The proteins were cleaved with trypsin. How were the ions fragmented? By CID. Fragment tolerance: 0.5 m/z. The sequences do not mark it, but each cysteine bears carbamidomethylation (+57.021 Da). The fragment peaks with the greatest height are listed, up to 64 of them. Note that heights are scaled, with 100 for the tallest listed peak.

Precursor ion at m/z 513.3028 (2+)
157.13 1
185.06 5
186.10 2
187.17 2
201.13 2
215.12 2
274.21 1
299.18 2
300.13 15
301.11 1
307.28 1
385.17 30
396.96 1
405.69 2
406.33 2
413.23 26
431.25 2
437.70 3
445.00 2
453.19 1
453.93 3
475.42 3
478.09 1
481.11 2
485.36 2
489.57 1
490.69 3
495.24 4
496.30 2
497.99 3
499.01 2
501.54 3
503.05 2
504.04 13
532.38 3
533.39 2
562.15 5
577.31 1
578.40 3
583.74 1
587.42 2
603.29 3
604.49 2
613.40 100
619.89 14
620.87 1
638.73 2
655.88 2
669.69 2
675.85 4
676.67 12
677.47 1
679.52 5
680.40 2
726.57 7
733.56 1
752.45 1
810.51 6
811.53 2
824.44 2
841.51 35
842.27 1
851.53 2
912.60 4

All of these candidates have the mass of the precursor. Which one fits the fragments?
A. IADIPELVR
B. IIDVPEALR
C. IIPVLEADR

Candidate A: IADIPELVR.

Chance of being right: 0.99
Annotated peaks:
- 185.06: b2
- 300.13: b3
- 413.23: b4
- 504.04: precursor-H2O++
- 613.40: y5
- 726.57: y6
- 841.51: y7
- 912.60: y8